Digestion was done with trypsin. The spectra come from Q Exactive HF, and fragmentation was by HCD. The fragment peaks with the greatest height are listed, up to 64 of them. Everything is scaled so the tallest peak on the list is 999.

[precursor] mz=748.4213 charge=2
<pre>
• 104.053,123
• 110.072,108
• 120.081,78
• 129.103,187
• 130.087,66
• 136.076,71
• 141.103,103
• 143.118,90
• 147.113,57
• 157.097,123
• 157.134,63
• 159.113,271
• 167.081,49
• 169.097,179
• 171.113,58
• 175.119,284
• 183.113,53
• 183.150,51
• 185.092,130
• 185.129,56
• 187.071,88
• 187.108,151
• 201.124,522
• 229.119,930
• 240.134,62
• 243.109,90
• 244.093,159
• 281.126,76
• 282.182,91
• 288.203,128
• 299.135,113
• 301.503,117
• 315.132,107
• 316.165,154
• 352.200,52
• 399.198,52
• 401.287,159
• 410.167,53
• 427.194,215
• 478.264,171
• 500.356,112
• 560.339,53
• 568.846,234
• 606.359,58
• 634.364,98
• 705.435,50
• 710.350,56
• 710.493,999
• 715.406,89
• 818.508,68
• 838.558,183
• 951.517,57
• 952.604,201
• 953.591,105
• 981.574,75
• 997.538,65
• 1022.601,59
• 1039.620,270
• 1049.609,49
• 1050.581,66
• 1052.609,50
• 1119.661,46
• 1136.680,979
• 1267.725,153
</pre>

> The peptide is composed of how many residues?
13 residues.

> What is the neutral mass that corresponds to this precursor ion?
The neutral mass is 1494.828 Da, from (m/z − 1.00728) × 2.

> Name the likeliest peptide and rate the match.
1) VEMPSNQPIVLLR	secure, 99%

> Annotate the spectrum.
104.05	immonium M
157.10	internal PS-CO
167.08	internal PS-H2O
175.12	y1
185.09	internal PS
201.12	a2
229.12	b2
243.11	internal NQ
281.13	internal PSN-H2O
288.20	y2
299.14	internal PSN
401.29	y3
427.19	internal PSNQ
500.36	y4
568.85	y10(2+)
634.36	y11(2+)
710.49	y6
838.56	y7
1022.60	y9-NH3
1039.62	y9
1119.66	y10-NH3
1136.68	y10
1267.73	y11

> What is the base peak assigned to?
m/z 710.493, ion y6, the last 6 residues (PIVLLR), charge 1+.

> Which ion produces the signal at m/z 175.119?
At m/z 175.119 the ion is y1, which denotes the last residue (R), charge 1+.

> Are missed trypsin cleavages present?
It has none.